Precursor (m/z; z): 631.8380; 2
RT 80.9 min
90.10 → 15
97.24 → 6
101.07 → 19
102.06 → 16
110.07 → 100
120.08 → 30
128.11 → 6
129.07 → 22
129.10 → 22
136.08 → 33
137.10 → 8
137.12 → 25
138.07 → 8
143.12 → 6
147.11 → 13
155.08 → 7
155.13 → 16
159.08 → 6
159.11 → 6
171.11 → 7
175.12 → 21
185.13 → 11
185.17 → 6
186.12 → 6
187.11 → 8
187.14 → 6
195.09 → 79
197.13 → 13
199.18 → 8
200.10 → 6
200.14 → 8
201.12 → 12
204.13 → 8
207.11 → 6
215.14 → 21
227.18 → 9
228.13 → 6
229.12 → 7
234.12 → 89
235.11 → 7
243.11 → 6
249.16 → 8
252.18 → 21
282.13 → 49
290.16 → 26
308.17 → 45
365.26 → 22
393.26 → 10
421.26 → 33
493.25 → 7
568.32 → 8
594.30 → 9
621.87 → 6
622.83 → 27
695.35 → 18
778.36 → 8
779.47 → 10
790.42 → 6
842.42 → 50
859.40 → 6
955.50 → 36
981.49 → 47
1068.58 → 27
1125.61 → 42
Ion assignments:
y1+: 175.12
y4+: 493.25
y5+: 594.30
y6+: 695.35
y7+: 842.42
y8+: 955.50
y9+: 1068.58
y10+: 1125.61
b2+: 195.09
b3+: 308.17
b4+: 421.26
b5+: 568.32
b3-H2O+: 290.16
a4+: 393.26
prec-H2O++: 622.83
GL-CO internal: 143.12
TG internal: 159.08
GL internal: 171.11
LI-CO internal: 199.18
LI internal: 227.18
immonium H: 110.07
immonium F: 120.08
Best match: HGLIFTTGFNR
Assignment confidence: very high
Modifications: none
Formula: C58H87N17O15
Error: +3.7 ppm
Precursor neutral mass: 1261.661 Da

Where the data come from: The material is from Drosophila melanogaster. The sample: strain: S2R+; material: cells; silac mix: Hakai knockdown (heavy) vs lacZ control knockdown (light), forward. Protease used: trypsin. Mass spectrometer Q Exactive Plus, fragmentation HCD.